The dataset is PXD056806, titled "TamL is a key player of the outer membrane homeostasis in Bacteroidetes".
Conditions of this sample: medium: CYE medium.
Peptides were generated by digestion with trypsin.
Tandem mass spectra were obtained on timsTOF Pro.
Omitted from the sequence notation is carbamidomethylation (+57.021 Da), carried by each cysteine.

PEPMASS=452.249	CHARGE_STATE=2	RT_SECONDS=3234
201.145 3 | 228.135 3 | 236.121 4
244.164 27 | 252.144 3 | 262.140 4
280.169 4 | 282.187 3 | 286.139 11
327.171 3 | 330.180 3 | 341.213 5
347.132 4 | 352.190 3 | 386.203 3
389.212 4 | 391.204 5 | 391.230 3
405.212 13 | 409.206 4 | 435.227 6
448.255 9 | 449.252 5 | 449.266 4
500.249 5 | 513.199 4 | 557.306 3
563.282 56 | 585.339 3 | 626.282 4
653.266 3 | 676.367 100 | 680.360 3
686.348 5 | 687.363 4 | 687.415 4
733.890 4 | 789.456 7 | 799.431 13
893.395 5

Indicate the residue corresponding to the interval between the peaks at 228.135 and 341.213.
Between the peaks lies a gap of 113.078, matching leucine or isoleucine (L/I), for which the residue mass is 113.084.

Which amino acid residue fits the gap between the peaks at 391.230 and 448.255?
The residue matching the gap of 57.025 is glycine (G), residue mass 57.021.

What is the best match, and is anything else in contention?
NIIDGFPK (high)

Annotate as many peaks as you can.
m/z 244.164: y_2
m/z 391.230: y_3
m/z 448.255: y_4
m/z 563.282: y_5
m/z 676.367: y_6
m/z 789.456: y_7
m/z 228.135: b_2
m/z 341.213: b_3
m/z 330.180: y_6-NH3^2+
m/z 286.139: int IDG

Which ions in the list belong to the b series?
b2 and b3.

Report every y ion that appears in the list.
y2, y3, y4, y5, y6 and y7.

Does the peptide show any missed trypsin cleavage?
Zero.